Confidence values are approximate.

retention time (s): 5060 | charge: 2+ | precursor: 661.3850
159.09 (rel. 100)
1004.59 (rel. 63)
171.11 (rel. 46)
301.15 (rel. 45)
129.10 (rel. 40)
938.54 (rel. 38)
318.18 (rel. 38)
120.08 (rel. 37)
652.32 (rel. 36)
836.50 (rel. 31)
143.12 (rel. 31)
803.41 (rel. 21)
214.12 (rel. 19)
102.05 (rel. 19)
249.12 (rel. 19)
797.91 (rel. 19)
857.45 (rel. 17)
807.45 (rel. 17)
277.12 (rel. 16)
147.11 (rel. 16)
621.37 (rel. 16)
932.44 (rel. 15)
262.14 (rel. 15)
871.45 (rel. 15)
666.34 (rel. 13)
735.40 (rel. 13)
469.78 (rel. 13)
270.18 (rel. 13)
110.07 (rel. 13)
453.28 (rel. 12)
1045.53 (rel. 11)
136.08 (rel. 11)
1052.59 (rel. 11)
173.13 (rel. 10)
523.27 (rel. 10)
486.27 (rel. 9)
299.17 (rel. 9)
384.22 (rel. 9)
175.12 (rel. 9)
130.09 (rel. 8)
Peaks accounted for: 143.12 [a2] | 159.09 [immonium W] | 171.11 [b2] | 214.12 [int VN] | 270.18 [b3] | 318.18 [y2] | 384.22 [b4] | 453.28 [int NPLK] | 469.78 [y8++] | 486.27 [y4] | 621.37 [int PLKNPA] | 836.50 [b8] | 938.54 [y8] | 1004.59 [b10] | 1052.59 [y9]
Candidate: AVVNPLKNPAWL [0.90]
Modified residues: none
Molecular formula: C63H100N16O15
Calculated mass: 1320.7554 Da
Matched intensity: 50%
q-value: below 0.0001
Order not shown by the fragments: A1-V2, P5-N8, P9-A10, W11-L12

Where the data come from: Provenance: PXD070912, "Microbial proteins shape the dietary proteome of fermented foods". Sample details: material: tempeh; extract: SDS lysate, S-Trap tryptic peptides. Enzyme: trypsin. These are HCD spectra acquired on Orbitrap Exploris 480.